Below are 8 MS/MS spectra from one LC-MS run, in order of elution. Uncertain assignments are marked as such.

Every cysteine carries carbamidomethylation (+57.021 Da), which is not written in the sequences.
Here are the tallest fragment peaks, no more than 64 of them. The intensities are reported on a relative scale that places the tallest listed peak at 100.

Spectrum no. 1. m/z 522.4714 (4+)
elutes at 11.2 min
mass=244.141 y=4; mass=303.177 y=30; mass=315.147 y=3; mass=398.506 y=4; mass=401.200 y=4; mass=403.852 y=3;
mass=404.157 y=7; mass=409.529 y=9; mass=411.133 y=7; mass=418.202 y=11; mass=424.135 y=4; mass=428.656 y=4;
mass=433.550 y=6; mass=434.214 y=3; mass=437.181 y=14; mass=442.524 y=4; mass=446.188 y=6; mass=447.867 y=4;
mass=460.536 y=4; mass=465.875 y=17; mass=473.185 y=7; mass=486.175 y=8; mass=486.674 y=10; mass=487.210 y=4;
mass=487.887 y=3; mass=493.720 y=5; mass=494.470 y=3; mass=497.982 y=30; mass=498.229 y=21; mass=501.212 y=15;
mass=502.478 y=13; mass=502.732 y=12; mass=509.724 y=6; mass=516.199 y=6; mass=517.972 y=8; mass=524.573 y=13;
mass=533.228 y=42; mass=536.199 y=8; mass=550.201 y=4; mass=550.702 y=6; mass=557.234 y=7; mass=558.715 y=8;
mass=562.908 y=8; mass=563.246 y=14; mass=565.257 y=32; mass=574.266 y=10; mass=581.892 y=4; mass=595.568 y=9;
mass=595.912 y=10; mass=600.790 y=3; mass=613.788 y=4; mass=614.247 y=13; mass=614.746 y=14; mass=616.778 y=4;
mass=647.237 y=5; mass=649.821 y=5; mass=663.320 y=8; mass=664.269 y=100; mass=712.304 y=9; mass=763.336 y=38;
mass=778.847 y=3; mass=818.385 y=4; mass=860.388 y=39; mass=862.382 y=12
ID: SRS[+79.9663]CREDQKPVMDDQR, probability 0.75 or S[+79.9663]RSCREDQKPVMDDQR, probability 0.20
Organism: Homo sapiens; Measured neutral mass: 2085.856 Da
Fragment assignments (top candidate):
* 303.18 = y2
* 418.20 = y3
* 533.23 = y4
* 664.27 = y5
* 763.34 = y6
* 860.39 = y7
* 244.14 = b2
* 411.13 = b3
* 428.66 = b6^2+
* 486.18 = b7^2+
* 550.20 = b8^2+
* 614.25 = b9^2+
* 712.30 = b11^2+
* 557.23 = b13^3+
* 595.57 = b14^3+
* 516.20 = y4-NH3
* 647.24 = y5-NH3
* 473.19 = b4-H3PO4
* 315.15 = b5-H3PO4^2+
* 437.18 = b7-H3PO4^2+
* 501.21 = b8-H3PO4^2+
* 565.26 = b9-H3PO4^2+
* 613.79 = b10-H3PO4^2+
* 663.32 = b11-H3PO4^2+
* 497.98 = precursor-H3PO4^4+
* 517.97 = precursor-H2O^4+
* 498.23 = precursor-H3PO4^4+ M+1
* 614.75 = b9^2+ M+1

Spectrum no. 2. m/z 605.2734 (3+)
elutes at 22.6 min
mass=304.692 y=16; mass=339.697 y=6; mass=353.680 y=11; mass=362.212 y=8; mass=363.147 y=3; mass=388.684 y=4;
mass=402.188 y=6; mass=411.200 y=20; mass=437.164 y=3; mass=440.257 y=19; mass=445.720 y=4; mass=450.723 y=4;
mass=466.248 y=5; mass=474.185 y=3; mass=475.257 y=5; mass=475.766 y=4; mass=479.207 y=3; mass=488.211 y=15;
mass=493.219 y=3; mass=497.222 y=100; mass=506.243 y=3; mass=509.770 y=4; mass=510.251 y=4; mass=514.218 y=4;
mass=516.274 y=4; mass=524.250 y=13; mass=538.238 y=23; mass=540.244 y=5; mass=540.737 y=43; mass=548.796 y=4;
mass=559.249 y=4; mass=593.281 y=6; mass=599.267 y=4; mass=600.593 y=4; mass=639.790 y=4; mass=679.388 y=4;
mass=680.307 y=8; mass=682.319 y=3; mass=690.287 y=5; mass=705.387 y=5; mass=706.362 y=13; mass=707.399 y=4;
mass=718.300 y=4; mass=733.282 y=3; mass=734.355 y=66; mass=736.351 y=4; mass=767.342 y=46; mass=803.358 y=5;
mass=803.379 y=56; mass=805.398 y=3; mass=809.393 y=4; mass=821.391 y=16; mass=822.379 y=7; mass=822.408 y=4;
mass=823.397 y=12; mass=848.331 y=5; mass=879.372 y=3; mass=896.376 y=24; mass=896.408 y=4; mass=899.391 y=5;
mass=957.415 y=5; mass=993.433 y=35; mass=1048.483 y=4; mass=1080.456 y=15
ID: SRLT[+79.9663]PVSPESSSTEEK, probability 0.65 or S[+79.9663]RLTPVSPESSSTEEK, probability 0.30
Organism: Homo sapiens; Measured neutral mass: 1812.798 Da
Fragment assignments (top candidate):
* 506.24 = y4
* 593.28 = y5
* 680.31 = y6
* 767.34 = y7
* 896.38 = y8
* 993.43 = y9
* 497.22 = y9^2+
* 1080.46 = y10
* 540.74 = y10^2+
* 538.24 = b4
* 734.36 = b6
* 821.39 = b7
* 411.20 = b7^2+
* 524.25 = b9^2+
* 879.37 = y8-NH3
* 488.21 = y9-H2O^2+
* 440.26 = b4-H3PO4
* 803.38 = b7-H2O
* 362.21 = b7-H3PO4^2+
* 402.19 = b7-H2O^2+
* 450.72 = b8-H2O^2+
* 475.26 = b9-H3PO4^2+
* 559.25 = b10-NH3^2+
* 706.36 = a6
* 599.27 = precursor-H2O^3+
* 510.25 = int PVSPE

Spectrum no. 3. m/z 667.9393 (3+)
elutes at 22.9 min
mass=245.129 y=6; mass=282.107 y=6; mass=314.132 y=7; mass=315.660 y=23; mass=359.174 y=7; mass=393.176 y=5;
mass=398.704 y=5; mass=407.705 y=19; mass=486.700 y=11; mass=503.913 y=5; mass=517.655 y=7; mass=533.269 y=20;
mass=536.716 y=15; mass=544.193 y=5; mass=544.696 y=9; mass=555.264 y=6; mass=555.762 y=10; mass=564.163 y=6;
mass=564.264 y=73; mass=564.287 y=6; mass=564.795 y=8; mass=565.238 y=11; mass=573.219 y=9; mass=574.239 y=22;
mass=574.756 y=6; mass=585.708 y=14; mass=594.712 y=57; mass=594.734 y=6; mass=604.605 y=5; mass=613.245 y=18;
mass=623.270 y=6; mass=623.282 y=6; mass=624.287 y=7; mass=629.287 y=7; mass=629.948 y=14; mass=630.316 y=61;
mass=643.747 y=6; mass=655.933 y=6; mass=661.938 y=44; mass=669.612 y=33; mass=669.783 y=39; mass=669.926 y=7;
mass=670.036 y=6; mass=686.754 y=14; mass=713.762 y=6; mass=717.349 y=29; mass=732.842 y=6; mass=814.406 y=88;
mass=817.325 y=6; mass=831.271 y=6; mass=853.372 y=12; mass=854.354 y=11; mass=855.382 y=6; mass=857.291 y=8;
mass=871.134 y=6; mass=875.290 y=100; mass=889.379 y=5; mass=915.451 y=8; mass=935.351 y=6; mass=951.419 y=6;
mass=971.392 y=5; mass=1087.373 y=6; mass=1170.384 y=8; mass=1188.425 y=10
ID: SHS[+79.9663]PSSPDPDTPSPVGDSR, probability 0.35 or SHSPSS[+79.9663]PDPDTPSPVGDSR, probability 0.25 or SHSPS[+79.9663]SPDPDTPSPVGDSR, probability 0.15 or S[+79.9663]HSPSSPDPDTPSPVGDSR, probability 0.15
Organism: Homo sapiens; Measured neutral mass: 2000.796 Da
Fragment assignments (top candidate):
* 533.27 = y5
* 630.32 = y6
* 315.66 = y6^2+
* 717.35 = y7
* 359.17 = y7^2+
* 814.41 = y8
* 407.71 = y8^2+
* 915.45 = y9
* 564.26 = y11^2+
* 889.38 = y17^2+
* 875.29 = b8
* 1087.37 = b10
* 544.19 = b10^2+
* 1188.43 = b11
* 594.71 = b11^2+
* 686.75 = b13^2+
* 245.13 = y2-NH3
* 398.70 = y8-H2O^2+
* 555.26 = y11-H2O^2+
* 555.76 = y11-NH3^2+
* 565.24 = b6-H3PO4
* 857.29 = b8-H2O
* 585.71 = b11-H2O^2+
* 661.94 = precursor-H2O^3+
* 314.13 = int PDT
* 623.27 = int PDPDTP

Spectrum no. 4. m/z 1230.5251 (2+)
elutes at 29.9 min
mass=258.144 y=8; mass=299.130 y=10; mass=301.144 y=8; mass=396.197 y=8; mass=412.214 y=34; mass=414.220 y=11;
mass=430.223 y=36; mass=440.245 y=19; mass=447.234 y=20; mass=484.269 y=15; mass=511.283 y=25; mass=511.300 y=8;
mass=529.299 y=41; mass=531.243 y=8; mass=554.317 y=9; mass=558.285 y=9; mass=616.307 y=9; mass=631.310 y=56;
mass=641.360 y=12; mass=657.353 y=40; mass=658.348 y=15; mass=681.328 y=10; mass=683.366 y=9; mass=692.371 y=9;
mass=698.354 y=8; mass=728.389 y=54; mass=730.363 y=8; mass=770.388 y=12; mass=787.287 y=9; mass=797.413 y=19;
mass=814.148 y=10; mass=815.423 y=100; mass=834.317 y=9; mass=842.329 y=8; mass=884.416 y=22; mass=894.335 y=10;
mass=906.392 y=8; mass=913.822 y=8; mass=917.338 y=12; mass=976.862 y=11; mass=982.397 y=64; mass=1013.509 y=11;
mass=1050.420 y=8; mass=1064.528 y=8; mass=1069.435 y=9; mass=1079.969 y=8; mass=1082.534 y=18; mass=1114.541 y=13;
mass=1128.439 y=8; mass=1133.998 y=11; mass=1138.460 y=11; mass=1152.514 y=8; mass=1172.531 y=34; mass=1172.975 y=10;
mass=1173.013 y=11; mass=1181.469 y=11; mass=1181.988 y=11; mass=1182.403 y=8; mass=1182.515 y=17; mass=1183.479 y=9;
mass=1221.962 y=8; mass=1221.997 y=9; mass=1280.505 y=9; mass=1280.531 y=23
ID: ALSSAVQASPTS[+79.9663]PGGSPSS[+79.9663]PSSGQR, probability 0.70 or ALSSAVQAS[+79.9663]PTSPGGSPSS[+79.9663]PSSGQR, probability 0.10 or ALSSAVQASPT[+79.9663]SPGGSPSS[+79.9663]PSSGQR, probability 0.05 or ALSSAVQASPTS[+79.9663]PGGSPS[+79.9663]SPSSGQR, probability 0.05
Organism: Homo sapiens; Measured neutral mass: 2459.036 Da
Fragment assignments (top candidate):
* 447.23 = y4
* 631.31 = y6
* 982.40 = y9
* 1069.44 = y10
* 1183.48 = y12
* 1280.53 = y13
* 1138.46 = y23^2+
* 430.22 = b5
* 529.30 = b6
* 657.35 = b7
* 728.39 = b8
* 815.42 = b9
* 1013.51 = b11
* 884.42 = y9-H3PO4
* 412.21 = b5-H2O
* 511.28 = b6-H2O
* 797.41 = b9-H2O
* 1082.53 = b12-H3PO4
* 1222.00 = precursor-NH3^2+
* 258.14 = int SAV

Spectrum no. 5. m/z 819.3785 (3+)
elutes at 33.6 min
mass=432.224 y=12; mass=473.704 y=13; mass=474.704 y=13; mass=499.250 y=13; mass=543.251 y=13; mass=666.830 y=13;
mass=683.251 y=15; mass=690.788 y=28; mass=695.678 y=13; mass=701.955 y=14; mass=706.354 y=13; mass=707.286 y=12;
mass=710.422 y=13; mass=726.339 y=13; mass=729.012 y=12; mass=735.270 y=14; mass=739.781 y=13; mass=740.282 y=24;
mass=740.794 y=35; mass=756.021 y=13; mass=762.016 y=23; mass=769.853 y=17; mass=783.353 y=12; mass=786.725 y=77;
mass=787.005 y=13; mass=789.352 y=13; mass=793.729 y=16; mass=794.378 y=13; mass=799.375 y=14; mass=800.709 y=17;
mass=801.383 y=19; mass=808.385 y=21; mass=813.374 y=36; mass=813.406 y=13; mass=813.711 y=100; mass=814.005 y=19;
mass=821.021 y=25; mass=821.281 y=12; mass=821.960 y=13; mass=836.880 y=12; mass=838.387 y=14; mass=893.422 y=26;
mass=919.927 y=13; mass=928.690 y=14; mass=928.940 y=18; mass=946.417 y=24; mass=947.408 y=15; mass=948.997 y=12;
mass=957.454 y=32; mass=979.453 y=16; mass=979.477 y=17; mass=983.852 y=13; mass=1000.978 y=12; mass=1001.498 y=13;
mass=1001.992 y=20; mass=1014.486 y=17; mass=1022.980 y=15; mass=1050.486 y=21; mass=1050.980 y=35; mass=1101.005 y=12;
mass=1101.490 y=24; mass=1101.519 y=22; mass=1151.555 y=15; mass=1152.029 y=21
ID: GPTTGEGALDLSDVHSPPKS[+79.9663]PEGK, probability 0.65 or GPTTGEGALDLSDVHS[+79.9663]PPKSPEGK, probability 0.20
Organism: Homo sapiens; Measured neutral mass: 2455.114 Da
Fragment assignments (top candidate):
* 836.88 = y15^2+
* 893.42 = y16^2+
* 928.94 = y17^2+
* 957.45 = y18^2+
* 1050.49 = y20^2+
* 1101.01 = y21^2+
* 499.25 = y5-H3PO4
* 919.93 = y17-H2O^2+
* 1001.50 = y20-H3PO4^2+
* 786.73 = precursor-H3PO4^3+
* 813.37 = precursor-H2O^3+
* 813.71 = precursor-NH3^3+
* 1001.99 = y20-H3PO4^2+ M+1
* 1050.98 = y20^2+ M+1

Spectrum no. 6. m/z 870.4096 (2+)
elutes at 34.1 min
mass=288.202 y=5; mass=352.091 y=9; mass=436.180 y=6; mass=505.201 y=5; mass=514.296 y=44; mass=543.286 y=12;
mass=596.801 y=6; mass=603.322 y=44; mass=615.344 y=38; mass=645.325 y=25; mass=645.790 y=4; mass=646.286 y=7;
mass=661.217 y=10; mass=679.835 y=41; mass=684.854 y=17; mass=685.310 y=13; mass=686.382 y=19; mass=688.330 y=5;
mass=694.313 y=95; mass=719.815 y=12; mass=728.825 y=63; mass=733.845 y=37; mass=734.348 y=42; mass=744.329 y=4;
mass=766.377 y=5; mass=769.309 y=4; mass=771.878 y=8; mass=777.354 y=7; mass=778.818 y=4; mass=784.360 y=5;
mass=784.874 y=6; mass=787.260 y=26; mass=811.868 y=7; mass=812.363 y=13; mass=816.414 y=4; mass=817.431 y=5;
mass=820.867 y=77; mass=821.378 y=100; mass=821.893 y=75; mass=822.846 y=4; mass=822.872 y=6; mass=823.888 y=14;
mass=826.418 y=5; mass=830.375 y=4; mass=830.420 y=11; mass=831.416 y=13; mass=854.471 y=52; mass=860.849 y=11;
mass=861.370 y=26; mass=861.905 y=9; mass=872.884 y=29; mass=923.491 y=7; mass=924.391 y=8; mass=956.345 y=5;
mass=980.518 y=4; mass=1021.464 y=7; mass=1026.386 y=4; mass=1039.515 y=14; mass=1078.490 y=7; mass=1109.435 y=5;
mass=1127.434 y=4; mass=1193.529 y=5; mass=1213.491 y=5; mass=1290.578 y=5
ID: TATPPGYKPGS[+79.9663]PPSFR, probability 0.90
Elemental formula: C76H115N20O25P; Bond coverage: 6 of 15; Organism: Homo sapiens; Measured neutral mass: 1738.805 Da
Fragment assignments:
* 603.32 = y5
* 924.39 = y8
* 685.31 = y12^2+
* 733.85 = y13^2+
* 784.36 = y14^2+
* 688.33 = b7
* 816.41 = b8
* 826.42 = y8-H3PO4
* 684.85 = y13-H3PO4^2+
* 1039.52 = b11-H3PO4
* 734.35 = b15-H3PO4^2+
* 861.91 = precursor-NH3^2+

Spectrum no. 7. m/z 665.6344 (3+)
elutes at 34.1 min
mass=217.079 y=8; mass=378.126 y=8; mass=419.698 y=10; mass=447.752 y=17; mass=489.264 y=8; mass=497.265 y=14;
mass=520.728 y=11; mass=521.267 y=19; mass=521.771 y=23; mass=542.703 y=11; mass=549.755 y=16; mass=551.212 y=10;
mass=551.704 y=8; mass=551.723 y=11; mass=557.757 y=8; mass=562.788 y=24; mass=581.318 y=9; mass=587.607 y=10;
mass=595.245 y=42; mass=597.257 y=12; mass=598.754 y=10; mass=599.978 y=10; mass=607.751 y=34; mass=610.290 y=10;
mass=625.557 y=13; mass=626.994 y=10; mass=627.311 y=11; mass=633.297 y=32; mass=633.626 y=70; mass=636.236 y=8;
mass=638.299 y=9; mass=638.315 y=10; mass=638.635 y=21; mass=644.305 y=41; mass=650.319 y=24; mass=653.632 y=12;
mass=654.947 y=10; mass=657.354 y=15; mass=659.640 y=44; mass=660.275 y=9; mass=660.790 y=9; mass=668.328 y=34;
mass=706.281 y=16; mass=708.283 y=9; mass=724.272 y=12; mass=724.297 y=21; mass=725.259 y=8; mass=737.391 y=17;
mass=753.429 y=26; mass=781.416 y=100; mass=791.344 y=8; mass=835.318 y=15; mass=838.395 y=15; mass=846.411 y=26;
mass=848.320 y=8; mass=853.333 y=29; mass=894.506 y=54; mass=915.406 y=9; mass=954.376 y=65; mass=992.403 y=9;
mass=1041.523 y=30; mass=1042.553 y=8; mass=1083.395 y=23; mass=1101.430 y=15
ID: SERPPTILM[+15.9949]TEEPSS[+79.9663]PK, probability 0.80 or SERPPTILM[+15.9949]TEEPS[+79.9663]SPK, probability 0.15
Organism: Homo sapiens; Measured neutral mass: 1993.881 Da
Fragment assignments (top candidate):
* 595.25 = y5
* 724.30 = y6
* 853.33 = y7
* 954.38 = y8
* 1101.43 = y9
* 551.21 = y9^2+
* 607.75 = y10^2+
* 217.08 = b2
* 668.33 = b6
* 781.42 = b7
* 894.51 = b8
* 447.75 = b8^2+
* 1041.52 = b9
* 521.27 = b9^2+
* 497.27 = y5-H3PO4
* 706.28 = y6-H2O
* 835.32 = y7-H2O
* 1083.40 = y9-H2O
* 542.70 = y9-NH3^2+
* 598.75 = y10-H2O^2+
* 650.32 = b6-H2O
* 562.79 = b10-H2O^2+
* 627.31 = b11-H2O^2+
* 644.31 = precursor-CH4SO^3+
* 659.64 = precursor-H2O^3+
* 521.77 = b9^2+ M+1

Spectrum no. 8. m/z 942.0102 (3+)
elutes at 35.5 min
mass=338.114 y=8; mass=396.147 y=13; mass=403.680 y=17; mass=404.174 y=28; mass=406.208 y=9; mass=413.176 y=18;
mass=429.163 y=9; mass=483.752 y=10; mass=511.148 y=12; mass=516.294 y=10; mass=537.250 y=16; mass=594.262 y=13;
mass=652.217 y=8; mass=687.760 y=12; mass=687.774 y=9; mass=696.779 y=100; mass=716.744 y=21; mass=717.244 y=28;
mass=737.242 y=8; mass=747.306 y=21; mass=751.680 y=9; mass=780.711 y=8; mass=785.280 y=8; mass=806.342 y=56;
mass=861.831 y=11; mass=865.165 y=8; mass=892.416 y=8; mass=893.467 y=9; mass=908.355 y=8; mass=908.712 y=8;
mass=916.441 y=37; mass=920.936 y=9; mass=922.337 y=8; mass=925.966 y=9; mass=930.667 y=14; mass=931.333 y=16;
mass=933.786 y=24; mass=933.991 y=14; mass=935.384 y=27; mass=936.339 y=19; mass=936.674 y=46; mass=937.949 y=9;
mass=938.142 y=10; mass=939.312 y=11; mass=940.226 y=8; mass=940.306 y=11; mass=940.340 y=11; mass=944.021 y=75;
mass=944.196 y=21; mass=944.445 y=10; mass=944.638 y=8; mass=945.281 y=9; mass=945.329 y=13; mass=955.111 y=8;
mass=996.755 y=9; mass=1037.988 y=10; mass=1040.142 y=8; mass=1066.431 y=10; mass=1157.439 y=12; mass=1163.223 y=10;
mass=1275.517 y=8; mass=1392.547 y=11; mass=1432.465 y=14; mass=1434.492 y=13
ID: QNST[+79.9663]PESDYDNTPNDMEPDGMGSSR, probability 0.55 or QNS[+79.9663]TPESDYDNTPNDMEPDGMGSSR, probability 0.40
Organism: Homo sapiens; Measured neutral mass: 2823.009 Da
Fragment assignments (top candidate):
* 406.21 = y4
* 537.25 = y5
* 594.26 = y6
* 806.34 = y8
* 403.68 = y8^2+
* 935.38 = y9
* 1066.43 = y10
* 1392.55 = y13
* 696.78 = y13^2+
* 747.31 = y14^2+
* 861.83 = y16^2+
* 1157.44 = y21^2+
* 511.15 = b4
* 737.24 = b6
* 939.31 = b8
* 1432.47 = b12
* 687.77 = y13-H2O^2+
* 413.18 = b4-H3PO4
* 936.34 = precursor-NH3^3+
* 429.16 = int PESD
* 936.67 = precursor-NH3^3+ M+1

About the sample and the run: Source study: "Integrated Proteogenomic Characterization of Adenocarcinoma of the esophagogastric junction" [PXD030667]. Sample source (organism): Homo sapiens. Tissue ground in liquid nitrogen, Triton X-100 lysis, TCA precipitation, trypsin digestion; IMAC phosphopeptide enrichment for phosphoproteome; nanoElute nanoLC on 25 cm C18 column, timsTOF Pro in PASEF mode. Proteins were proteolysed with trypsin.